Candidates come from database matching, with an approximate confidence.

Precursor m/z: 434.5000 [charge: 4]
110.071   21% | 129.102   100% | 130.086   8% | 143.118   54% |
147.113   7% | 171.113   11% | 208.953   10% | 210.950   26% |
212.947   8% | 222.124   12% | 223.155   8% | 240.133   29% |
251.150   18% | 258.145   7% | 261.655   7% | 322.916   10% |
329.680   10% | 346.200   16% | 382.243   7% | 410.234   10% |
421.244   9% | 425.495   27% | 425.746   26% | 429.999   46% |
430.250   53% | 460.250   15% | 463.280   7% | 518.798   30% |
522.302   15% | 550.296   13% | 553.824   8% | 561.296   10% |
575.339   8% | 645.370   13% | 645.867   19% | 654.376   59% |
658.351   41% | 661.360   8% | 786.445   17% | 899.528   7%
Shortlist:
1. EKGIGTLHLKPTANQK [firm, 99%]
PTMs: none | Molecular formula: C76H131N23O23 | Explained intensity: 76% | Backbone bonds with an ion: 10 of 15
Ions assigned: y1+ 147.113; y4+ 460.250; y5+ 561.296; y6+ 658.351; y6++ 329.680; y7+ 786.445; y8+ 899.528; y9++ 518.798; y9+++ 346.200; y10++ 575.339; y12++ 654.376; b2+ 258.145; y1-H2O+ 129.102; y1-NH3+ 130.086; y12-H2O++ 645.370; y12-NH3++ 645.867; b2-H2O+ 240.133; b4-H2O+ 410.234; precursor-H2O++++ 429.999; precursor-NH3++++ 430.250; int GI-CO 143.118; int GI 171.113; int LH-CO 223.155; int LH 251.150; immonium H 110.071

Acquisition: organism=Homo sapiens. Digested with trypsin. Peptide fragmentation: HCD.